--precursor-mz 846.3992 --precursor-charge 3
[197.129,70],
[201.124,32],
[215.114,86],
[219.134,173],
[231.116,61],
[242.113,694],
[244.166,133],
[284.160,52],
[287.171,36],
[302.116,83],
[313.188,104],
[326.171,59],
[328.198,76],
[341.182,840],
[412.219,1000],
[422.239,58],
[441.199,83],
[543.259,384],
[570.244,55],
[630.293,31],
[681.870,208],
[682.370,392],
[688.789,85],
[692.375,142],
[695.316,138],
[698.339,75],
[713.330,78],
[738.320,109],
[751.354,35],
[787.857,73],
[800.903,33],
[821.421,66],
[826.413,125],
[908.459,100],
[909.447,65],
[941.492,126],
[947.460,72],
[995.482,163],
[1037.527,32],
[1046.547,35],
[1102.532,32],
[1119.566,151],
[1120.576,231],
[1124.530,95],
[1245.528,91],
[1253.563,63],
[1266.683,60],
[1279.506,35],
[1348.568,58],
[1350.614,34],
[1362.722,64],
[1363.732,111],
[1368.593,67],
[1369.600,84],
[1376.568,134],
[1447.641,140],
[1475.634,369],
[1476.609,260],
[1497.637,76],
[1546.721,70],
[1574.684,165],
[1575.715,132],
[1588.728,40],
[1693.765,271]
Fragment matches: [(197.129, "int(PV)"), (201.124, "y2-H2O"), (219.134, "y2"), (231.116, "int(MV)"), (242.113, "b2"), (313.188, "a3"), (326.171, "int(PVE)"), (341.182, "b3"), (412.219, "b4"), (441.199, "int(PVED)"), (543.259, "b5"), (570.244, "int(PVEDE)"), (630.293, "b6"), (692.375, "y6"), (713.330, "b7-H2O"), (821.421, "y7"), (826.413, "b8-H2O"), (908.459, "y8"), (995.482, "y9"), (1124.530, "y10"), (1253.563, "y11"), (1368.593, "y12"), (1369.600, "y12+i"), (1497.637, "y13"), (1693.765, "y15")]
ID: [Acetyl]-AQVAMSTLPVEDEESSESRMVVT 99%
PTMs: acetylation on the N-terminus | Calculated monoisotopic mass: 2536.1673 Da | Error: +3.3 ppm | Matched intensity: 54% | Taxon: Homo sapiens | Neutral mass: 2536.176 Da

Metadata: Taxonomy: Homo sapiens. Sample conditions: strain: U2OS; treatment: untreated; time: 0 h; extract: His10-SUMO-2 conjugate purification (denaturing). Frag. method: HCD.